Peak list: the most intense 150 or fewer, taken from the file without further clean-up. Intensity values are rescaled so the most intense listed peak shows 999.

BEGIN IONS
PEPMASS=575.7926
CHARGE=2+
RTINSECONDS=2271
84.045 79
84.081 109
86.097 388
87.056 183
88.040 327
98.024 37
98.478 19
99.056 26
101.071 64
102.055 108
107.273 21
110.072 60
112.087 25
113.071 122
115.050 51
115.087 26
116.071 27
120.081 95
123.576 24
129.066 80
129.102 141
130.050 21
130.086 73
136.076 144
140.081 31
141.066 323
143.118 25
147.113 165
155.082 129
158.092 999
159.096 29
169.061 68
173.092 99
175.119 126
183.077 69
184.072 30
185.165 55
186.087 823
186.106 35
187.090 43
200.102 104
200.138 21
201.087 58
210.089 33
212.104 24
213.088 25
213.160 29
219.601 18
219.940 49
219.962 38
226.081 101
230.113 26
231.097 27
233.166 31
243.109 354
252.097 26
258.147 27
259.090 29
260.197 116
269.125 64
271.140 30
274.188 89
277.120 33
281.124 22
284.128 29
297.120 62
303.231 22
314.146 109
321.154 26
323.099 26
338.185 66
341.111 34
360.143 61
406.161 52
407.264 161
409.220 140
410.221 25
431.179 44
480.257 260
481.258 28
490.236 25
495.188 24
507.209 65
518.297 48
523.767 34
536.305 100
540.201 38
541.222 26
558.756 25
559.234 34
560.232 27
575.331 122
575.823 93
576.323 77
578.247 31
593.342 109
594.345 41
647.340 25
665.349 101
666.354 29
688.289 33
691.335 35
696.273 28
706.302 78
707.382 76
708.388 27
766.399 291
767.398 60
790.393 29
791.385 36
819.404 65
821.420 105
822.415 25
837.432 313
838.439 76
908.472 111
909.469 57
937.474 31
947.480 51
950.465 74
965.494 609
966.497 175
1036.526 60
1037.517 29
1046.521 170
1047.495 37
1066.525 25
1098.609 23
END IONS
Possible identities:
* NAGAATEEFIK [very strong]
Mods: none | Chemical formula: C50H79N13O18 | Bond coverage: 10 of 10 | Protein's organism: Homo sapiens | Peptide ends: one end was not made by the enzyme
Identified fragments: 84.045 imm(E-H2O) | 84.081 imm(K-NH3) | 86.097 imm(L/I) | 87.056 a1 | 101.071 AG-CO internal | 102.055 imm(E) | 120.081 imm(F) | 129.066 AG internal | 129.102 y1-H2O | 130.086 y1-NH3 | 147.113 y1 | 155.082 AT-H2O internal | 158.092 a2 | 159.096 a2 M+1 | 169.061 b2-NH3 | 173.092 AT internal | 186.087 b2 | 187.090 b2 M+1 | 200.102 AGA internal | 213.088 TE-H2O internal | 226.081 b3-NH3 | 231.097 TE internal | 243.109 b3 | 259.090 EE internal | 260.197 y2 | 271.140 AGAA internal | 277.120 EF internal | 297.120 b4-NH3 | 314.146 b4 | 406.161 EEF internal | 407.264 y3 | 431.179 ATEE internal | 507.209 TEEF internal | 518.297 y4-H2O | 536.305 y4 | 647.340 y5-H2O | 665.349 y5 | 666.354 y5 M+1 | 766.399 y6 | 767.398 y6 M+1 | 837.432 y7 | 838.439 y7 M+1 | 908.472 y8 | 909.469 y8 M+1 | 947.480 y9-H2O | 965.494 y9 | 966.497 y9 M+1 | 1036.526 y10

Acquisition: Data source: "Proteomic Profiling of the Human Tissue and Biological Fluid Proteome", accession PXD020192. The sample was prepared from Homo sapiens. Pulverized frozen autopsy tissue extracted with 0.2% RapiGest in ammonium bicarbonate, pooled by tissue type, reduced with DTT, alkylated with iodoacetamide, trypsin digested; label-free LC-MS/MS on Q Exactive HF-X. Sample details: material: medulla oblongata; clinical group: normal. Digested with trypsin. The method of fragmentation was HCD.